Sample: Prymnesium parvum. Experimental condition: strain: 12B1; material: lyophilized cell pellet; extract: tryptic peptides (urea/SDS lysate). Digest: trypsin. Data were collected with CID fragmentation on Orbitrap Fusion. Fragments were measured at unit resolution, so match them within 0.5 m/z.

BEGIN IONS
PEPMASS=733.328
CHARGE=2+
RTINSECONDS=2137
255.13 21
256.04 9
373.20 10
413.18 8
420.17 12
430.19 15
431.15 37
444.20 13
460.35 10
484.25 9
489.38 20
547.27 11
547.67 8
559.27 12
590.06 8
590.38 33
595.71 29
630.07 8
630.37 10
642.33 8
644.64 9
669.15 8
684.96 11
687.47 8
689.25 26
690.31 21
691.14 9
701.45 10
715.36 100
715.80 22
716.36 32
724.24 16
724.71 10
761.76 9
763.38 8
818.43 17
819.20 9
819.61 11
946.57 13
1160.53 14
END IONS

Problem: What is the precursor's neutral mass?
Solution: 1464.641 Da, obtained as 2 × (m/z − 1.00728).

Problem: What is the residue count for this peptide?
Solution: The peptide is 14 residues long.

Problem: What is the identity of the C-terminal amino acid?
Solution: The residue is arginine (R).

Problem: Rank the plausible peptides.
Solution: EVGSM[+15.9949]QGADDTALR
Assignment confidence: high, 99%

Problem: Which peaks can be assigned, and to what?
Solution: {"460.35": "y4", "818.43": "y8", "946.57": "y9 +Q", "547.27": "y10 2+ +M[+15.9949]", "669.15": "y13 2+ +VGS", "373.20": "b4", "630.37": "b6-H2O", "1160.53": "b12-H2O", "724.24": "precursor-H2O 2+"}

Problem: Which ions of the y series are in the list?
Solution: y4, y8, y9, y10 and y13.